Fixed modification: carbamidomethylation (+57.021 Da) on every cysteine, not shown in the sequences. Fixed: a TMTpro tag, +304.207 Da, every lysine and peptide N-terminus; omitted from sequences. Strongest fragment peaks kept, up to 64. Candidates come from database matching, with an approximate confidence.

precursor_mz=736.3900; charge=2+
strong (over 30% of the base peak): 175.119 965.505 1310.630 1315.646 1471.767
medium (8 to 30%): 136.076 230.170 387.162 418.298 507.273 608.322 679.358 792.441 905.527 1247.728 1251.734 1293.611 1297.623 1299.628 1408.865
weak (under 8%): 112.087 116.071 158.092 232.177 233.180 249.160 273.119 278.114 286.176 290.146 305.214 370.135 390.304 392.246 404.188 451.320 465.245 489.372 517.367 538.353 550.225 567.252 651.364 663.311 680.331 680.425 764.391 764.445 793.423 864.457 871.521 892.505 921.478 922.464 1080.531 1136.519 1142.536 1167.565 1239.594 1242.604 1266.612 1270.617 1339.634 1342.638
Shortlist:
* SDTAILYNDR (confidence 99%)
Elemental formula: C57[13C]7H103N15[15N]2O22 | Share of listed intensity explained: 48% | Backbone bonds with an ion: 9 of 9 | Measured neutral mass: 1470.765 Da
Annotation: 112.087 = imm R-NH3, 136.076 = imm Y, 158.092 = y(1)-NH3, 175.119 = y(1), 273.119 = y(2)-NH3, 278.114 = internal YN, 286.176 = internal TAI, 290.146 = y(2), 305.214 = intact tag, 387.162 = y(3)-NH3, 392.246 = b(1), 404.188 = y(3), 507.273 = b(2), 550.225 = y(4)-NH3, 567.252 = y(4), 608.322 = b(3), 651.364 = a(4), 663.311 = y(5)-NH3, 679.358 = b(4), 680.331 = y(5), 764.445 = a(5), 792.441 = b(5), 793.423 = y(6), 864.457 = y(7), 905.527 = b(6), 965.505 = y(8), 1080.531 = y(9), 1471.767 = p

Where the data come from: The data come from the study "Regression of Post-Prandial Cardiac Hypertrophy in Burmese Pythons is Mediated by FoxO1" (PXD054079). The analysed material came from Python bivittatus. Experimental condition: material: heart ventricle tissue; mixed: pooled feeding timepoints (TMT multiplex). Proteins were cut into peptides with trypsin. The peptides were measured on Q Exactive HF-X. Where isotope peaks gave a fragment's charge, it was converted to its singly charged m/z.